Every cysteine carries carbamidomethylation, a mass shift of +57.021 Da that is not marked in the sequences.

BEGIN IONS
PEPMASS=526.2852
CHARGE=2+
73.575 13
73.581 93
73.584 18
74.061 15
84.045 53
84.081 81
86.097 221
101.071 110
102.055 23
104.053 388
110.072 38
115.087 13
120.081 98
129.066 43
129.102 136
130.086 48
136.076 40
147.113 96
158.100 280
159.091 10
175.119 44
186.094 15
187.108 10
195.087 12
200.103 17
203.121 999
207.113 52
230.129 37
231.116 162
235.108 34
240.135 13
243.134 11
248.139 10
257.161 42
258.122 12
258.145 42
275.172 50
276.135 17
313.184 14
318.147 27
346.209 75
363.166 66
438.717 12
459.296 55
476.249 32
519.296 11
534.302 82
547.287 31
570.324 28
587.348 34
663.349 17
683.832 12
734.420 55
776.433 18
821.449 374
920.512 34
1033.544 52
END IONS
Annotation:
y1	147.113
y2	275.172
y3	346.209
y4	459.296
y5	587.348
y6	734.420
y7	821.449
y8	920.512
b2	231.116
b3	318.147
y1-18	129.102
y1-17	130.086
y2-18	257.161
y2-17	258.145
y5-17	570.324
a2	203.121
internal-VS	187.108
internal-AQ	200.103
internal-SF-28	207.113
internal-SF	235.108
internal-FQ-28	248.139
internal-FQ	276.135
internal-QLA	313.184
internal-SFQ	363.166
internal-SFQL	476.249
imm(Q-17)	84.045
imm(K-17)	84.081
imm(L/I)	86.097
imm(Q)	101.071
imm(M)	104.053
imm(F)	120.081
Shortlist:
* MVSFQLAQK [99%]
Mods: none
Elemental formula: C47H78N12O13S
Error: +2.5 ppm
Protein: W2 domain-containing protein (NEMVEDRAFT_v1g241916, A7S047)
Location: 248-256

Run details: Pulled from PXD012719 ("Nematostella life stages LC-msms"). Derived from Nematostella vectensis. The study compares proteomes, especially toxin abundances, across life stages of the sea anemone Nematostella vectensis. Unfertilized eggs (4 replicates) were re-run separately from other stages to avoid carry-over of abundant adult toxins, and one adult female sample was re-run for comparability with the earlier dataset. The proteins had been digested by trypsin. Instrument = Q Exactive. Where isotope peaks gave a fragment's charge, it was converted to its singly charged m/z.